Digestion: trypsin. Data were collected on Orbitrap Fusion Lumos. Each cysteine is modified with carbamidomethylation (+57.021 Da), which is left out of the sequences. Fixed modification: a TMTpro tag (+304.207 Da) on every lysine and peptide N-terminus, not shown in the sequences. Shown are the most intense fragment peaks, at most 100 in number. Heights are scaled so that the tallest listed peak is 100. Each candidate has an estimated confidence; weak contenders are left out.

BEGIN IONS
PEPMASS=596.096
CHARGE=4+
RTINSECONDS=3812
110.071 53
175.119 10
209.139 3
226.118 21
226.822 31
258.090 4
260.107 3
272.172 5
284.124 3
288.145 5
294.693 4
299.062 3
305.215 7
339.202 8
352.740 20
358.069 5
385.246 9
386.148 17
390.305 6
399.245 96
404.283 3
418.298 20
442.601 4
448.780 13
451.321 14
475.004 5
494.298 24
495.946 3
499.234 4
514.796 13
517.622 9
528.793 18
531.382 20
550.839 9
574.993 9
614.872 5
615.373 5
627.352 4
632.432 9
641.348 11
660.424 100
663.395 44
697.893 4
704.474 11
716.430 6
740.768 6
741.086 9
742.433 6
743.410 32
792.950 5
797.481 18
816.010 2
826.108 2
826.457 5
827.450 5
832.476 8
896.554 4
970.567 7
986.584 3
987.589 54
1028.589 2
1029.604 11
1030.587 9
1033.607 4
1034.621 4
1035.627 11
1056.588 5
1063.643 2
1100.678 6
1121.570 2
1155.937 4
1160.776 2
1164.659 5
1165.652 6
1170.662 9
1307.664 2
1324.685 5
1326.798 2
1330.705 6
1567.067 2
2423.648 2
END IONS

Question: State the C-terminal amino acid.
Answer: The residue is arginine (R).

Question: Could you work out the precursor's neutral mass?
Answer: The expression (m/z − 1.00728) × 4 evaluates to 2380.355 Da.

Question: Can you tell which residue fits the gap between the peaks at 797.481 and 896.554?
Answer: The two peaks differ by 99.073; this matches valine (V), residue mass 99.068.

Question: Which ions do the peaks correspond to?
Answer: 175.119: y1+; 272.172: y2+; 704.474: y3+; 352.740: y3++; 987.589: y6+; 494.298: y6++; 1100.678: y7+; 550.839: y7++; 614.872: y8++; 663.395: y9++; 442.601: y9+++; 743.410: y10++; 495.946: y10+++; 792.950: y11++; 418.298: b1+; 531.382: b2+; 660.424: b3+; 797.481: b4+; 399.245: b4++; 896.554: b5+; 448.780: b5++; 1056.588: b6+; 528.793: b6++; 641.348: b8++; 697.893: b9++; 970.567: y6-NH3+; 390.305: a1+; 632.432: a3+; 1028.589: a6+; 226.118: int PQ; 258.090: int CP; 260.107: int VC; 284.124: int PAD; 339.202: int PQI; 386.148: int CPQ; 499.234: int CPQI; 716.430: int PADK; 110.071: imm. H; 305.215: cleaved tag; 615.373: y8++ iso1

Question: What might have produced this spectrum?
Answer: ILEHVCPQIPADKPR (99%)

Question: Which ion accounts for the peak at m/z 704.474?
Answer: Peak at m/z 704.474, assigned y3+: the last 3 residues (KPR), charge 1+.

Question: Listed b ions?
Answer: b1, b2, b3, b4, b5, b6, b8 and b9.

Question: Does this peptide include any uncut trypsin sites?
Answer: Missed sites: 0.